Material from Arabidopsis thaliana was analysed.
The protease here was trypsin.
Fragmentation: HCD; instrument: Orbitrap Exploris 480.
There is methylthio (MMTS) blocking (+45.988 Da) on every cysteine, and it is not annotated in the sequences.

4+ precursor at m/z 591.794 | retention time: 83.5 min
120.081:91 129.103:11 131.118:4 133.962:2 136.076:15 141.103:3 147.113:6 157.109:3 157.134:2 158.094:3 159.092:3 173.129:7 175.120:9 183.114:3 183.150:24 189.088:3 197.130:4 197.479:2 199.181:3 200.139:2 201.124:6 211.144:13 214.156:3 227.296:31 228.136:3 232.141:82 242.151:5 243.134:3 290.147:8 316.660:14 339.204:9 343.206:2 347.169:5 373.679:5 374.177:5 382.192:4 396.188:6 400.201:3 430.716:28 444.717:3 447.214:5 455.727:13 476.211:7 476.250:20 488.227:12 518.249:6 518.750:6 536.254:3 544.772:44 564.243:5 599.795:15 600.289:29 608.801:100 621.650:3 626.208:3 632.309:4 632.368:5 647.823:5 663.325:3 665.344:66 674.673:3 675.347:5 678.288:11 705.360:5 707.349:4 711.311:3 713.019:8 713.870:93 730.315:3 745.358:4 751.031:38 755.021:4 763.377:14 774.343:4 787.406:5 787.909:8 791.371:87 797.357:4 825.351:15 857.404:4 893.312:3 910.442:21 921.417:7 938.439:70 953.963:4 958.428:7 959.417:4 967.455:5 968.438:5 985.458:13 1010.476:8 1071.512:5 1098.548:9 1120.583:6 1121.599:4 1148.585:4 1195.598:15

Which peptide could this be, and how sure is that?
{"INDRYEFPLQLDLDREDGR": 0.99}

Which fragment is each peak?
120.08 -> imm(F), 136.08 -> imm(Y), 157.11 -> y1-H2O, 158.09 -> y1-NH3, 175.12 -> y1, 183.15 -> internal PL-CO, 200.14 -> a2, 211.14 -> internal PL, 214.16 -> internal LQ-CO, 228.14 -> b2, 232.14 -> y2, 242.15 -> internal LQ, 316.66 -> y5++, 339.20 -> internal PLQ, 347.17 -> y3, 374.18 -> y6++, 396.19 -> b6++, 430.72 -> y7++, 476.21 -> y4, 476.25 -> y12+++, 488.23 -> y8++, 518.25 -> b8++, 518.75 -> b8++ isotope, 536.25 -> y9-NH3++, 544.77 -> y9++, 564.24 -> internal DRYE, 599.80 -> y10-H2O++, 600.29 -> y10-NH3++, 608.80 -> y10++, 632.31 -> y5, 665.34 -> y11++, 674.67 -> y16+++, 705.36 -> y12-NH3++, 713.02 -> y17+++, 713.87 -> y12++, 730.32 -> y6-NH3, 751.03 -> y18+++, 763.38 -> a6, 774.34 -> b6-NH3, 787.41 -> y13++, 787.91 -> y13++ isotope, 791.37 -> b6, 910.44 -> a7, 921.42 -> b7-NH3, 938.44 -> b7, 958.43 -> y8-NH3, 1071.51 -> y9-NH3, 1120.58 -> a9, 1148.59 -> b9

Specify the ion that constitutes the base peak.
The signal at m/z 608.801 corresponds to y10++, namely the last 10 residues (QLDLDREDGR), charge 2+.

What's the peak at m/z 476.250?
m/z 476.250 corresponds to y12+++, i.e. the last 12 residues (PLQLDLDREDGR), charge 3+.